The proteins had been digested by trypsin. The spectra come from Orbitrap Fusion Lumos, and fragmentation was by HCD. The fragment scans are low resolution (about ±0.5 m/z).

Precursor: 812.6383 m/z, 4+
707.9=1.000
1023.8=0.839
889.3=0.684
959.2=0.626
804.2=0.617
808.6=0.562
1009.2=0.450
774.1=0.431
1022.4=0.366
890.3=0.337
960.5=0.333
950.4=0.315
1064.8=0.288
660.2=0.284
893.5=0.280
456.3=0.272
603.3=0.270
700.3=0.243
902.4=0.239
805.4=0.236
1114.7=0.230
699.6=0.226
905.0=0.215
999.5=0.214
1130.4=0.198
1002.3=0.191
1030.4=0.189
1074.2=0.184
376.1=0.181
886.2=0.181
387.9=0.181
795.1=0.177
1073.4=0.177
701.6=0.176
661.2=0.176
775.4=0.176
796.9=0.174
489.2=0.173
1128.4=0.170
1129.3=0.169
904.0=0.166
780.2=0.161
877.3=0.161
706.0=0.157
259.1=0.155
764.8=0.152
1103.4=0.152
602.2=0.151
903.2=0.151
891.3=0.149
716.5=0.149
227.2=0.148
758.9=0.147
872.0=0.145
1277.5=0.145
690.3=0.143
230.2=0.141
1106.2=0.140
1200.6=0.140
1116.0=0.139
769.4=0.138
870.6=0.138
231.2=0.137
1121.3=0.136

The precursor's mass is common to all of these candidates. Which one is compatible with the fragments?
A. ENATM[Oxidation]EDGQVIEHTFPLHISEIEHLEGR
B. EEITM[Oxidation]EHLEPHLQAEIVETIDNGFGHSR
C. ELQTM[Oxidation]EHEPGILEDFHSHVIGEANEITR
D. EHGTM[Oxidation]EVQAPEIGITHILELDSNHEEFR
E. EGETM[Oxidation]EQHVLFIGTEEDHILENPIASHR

B. b and y ions that find a matching peak: 7 for A, 17 for B, 7 for C, 6 for D and 8 for E.

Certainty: 99%
Annotation: 889.3 (y8+), 959.2 (b16++), 774.1 (y7+), 890.3 (y8+ M+1), 660.2 (y6+), 893.5 (b15-H2O++), 456.3 (y4+), 603.3 (y5+), 902.4 (b15++), 1114.7 (b19-H2O++), 999.5 (b8+), 1002.3 (y9+), 886.2 (b7+), 387.9 (y7++), 1073.4 (b18++), 1128.4 (b9+), 259.1 (b2+), 1103.4 (y10+), 602.2 (b5-H2O+ or b15+++)